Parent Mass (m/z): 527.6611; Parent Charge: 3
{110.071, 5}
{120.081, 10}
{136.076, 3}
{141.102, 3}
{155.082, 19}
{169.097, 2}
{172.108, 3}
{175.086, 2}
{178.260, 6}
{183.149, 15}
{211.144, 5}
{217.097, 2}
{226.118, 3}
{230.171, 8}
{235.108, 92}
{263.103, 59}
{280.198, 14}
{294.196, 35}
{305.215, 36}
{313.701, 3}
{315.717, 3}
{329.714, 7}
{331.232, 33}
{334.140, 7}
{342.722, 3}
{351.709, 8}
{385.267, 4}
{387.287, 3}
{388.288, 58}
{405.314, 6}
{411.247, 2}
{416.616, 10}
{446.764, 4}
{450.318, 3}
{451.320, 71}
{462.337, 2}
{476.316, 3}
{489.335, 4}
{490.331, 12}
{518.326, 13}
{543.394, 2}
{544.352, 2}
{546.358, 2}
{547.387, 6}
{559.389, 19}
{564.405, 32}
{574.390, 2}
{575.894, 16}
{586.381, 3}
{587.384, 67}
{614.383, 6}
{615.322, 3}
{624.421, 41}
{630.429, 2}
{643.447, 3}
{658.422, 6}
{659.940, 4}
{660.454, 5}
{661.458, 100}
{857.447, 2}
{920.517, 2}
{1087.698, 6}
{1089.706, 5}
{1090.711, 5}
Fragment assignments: 120.081 -> imm F; 141.102 -> int. AP-CO; 155.082 -> int. PG; 169.097 -> int. AP; 183.149 -> int. PL-CO; 211.144 -> int. PL; 226.118 -> int. APG; 235.108 -> a(2); 263.103 -> b(2); 305.215 -> cleaved tag; 331.232 -> y(3)²⁺; 334.140 -> b(3); 416.616 -> y(6)³⁺; 451.320 -> y(1); 462.337 -> int. GK(+304.21)-CO; 490.331 -> int. GK(+304.21); 547.387 -> y(4)²⁺; 564.405 -> y(2); 575.894 -> y(5)²⁺; 587.384 -> int. PGK(+304.21); 624.421 -> y(6)²⁺; 643.447 -> y(3)-H2O; 658.422 -> int. APGK(+304.21); 659.940 -> y(7)²⁺; 661.458 -> y(3); 920.517 -> b(6)
Assignment: DFAPGK(+304.21)PLK(+304.21) - 99%
Chemical formula: C62[13C]14H123N13[15N]4O18
Calculated mass: 1579.9583 Da
Mass error: +2.0 ppm
Explained intensity: 71%
Backbone bonds with an ion: 7 of 8
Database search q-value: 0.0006
Protein: Aconitate hydratase, mitochondrial (Aco2, Q99KI0)
Location: 731-739
Species: Mus musculus
Stretches of unproven order: D1-F2

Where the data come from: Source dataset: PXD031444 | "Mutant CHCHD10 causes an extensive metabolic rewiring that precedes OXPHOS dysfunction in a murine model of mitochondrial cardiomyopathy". Derived from Mus musculus. Conditions of this sample: material: heart. Protease for the digest: trypsin. Acquisition details: instrument Orbitrap Fusion Lumos, fragmentation HCD.